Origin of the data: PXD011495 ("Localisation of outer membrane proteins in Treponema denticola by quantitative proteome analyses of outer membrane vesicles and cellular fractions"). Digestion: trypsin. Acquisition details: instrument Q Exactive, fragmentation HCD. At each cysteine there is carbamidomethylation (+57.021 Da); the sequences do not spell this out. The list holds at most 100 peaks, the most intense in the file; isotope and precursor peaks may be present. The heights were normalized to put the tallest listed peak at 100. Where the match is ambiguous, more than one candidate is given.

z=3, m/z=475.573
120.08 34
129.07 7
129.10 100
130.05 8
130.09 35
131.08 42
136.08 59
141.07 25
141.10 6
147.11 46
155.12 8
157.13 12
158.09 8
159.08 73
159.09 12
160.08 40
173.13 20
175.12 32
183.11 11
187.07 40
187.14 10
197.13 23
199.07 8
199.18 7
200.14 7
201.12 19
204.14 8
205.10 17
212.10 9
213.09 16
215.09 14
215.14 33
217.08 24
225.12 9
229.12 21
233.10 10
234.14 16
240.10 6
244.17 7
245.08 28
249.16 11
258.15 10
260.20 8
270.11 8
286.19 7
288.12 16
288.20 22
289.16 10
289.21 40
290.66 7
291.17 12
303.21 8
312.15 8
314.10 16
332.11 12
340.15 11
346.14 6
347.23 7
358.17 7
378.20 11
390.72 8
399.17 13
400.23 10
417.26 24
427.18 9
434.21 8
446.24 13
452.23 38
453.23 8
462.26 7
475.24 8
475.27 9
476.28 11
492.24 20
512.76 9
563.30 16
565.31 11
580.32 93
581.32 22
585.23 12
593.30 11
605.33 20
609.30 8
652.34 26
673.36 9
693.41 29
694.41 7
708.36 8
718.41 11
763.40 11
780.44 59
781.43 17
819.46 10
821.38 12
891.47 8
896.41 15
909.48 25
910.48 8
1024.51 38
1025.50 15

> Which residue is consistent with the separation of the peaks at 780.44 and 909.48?
The gap amounts to 129.04; the matching residue is glutamate (E) at residue mass 129.04.

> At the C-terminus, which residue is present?
Residue: lysine (K).

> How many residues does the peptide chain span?
It has 12 residues.

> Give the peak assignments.
y1-H2O = 129.10 | y1-NH3 = 130.09 | a2 = 131.08 | imm Y = 136.08 | b2-H2O = 141.07 | y1 = 147.11 | b2 = 159.08 | b3-H2O = 270.11 | y2-NH3 = 286.19 | b3 = 288.12 | y4 2+ = 290.66 | y2 = 303.21 | DES-H2O internal = 314.10 | DES internal = 332.11 | y6 2+ = 390.72 | y3-NH3 = 400.23 | y3 = 417.26 | YNR internal = 434.21 | y7-H2O 2+ = 446.24 | y8 2+ = 512.76 | y4-NH3 = 563.30 | y4 = 580.32 | y4 M+1 = 581.32 | y5 = 693.41 | y5 M+1 = 694.41 | y6 = 780.44 | y7-H2O = 891.47 | y7 = 909.48 | y7 M+1 = 910.48 | y8 = 1024.51 | y8 M+1 = 1025.50

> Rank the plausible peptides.
TGELDESIYNRK
Confidence: 0.99

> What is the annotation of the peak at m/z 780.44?
The signal at m/z 780.44 corresponds to y6, namely the last 6 residues (SIYNRK), charge 1+.

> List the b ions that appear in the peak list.
b2 and b3.

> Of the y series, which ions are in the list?
y1, y2, y3, y4, y5, y6, y7 and y8.